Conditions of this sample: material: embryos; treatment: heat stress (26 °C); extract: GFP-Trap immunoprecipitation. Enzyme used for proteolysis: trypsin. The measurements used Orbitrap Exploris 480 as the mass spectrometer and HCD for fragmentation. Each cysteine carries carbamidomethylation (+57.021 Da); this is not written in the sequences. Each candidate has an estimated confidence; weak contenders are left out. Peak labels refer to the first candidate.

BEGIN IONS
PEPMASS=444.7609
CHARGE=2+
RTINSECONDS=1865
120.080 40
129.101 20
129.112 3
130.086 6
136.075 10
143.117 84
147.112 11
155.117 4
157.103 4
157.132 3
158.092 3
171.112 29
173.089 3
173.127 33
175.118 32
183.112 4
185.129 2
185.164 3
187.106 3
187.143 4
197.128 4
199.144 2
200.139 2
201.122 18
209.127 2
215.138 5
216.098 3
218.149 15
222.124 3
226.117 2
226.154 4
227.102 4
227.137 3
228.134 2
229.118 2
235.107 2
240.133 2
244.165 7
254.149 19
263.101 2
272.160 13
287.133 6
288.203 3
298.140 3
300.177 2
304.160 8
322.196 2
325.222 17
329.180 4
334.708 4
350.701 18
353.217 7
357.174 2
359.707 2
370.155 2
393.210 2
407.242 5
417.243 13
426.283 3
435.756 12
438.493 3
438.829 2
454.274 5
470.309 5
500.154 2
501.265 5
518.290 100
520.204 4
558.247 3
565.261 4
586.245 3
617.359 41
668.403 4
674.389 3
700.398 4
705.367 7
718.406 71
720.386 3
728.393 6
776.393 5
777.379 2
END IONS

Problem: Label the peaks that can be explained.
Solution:
- 175.118: y1
- 304.160: y2
- 417.243: y3
- 518.290: y4
- 617.359: y5
- 718.406: y6
- 359.707: y6^2
- 171.112: b2
- 272.160: b3
- 158.092: y1-NH3
- 287.133: y2-NH3
- 501.265: y4-NH3
- 300.177: y5-H2O^2
- 700.398: y6-H2O
- 350.701: y6-H2O^2
- 407.242: y7-H2O^2
- 254.149: b3-H2O
- 353.217: b4-H2O
- 143.117: a2
- 244.165: a3
- 435.756: prec-H2O^2
- 173.127: int. TV-CO
- 183.112: int. TV-H2O
- 187.143: int. LT-CO
- 197.128: int. LT-H2O
- 201.122: int. TV
- 215.138: int. LT
- 129.112: imm(R)

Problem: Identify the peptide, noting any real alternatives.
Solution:
* GLTVTLER (prob. 99%)

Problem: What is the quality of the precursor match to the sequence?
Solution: m/z (calc) = 444.7611; error = -0.4 ppm.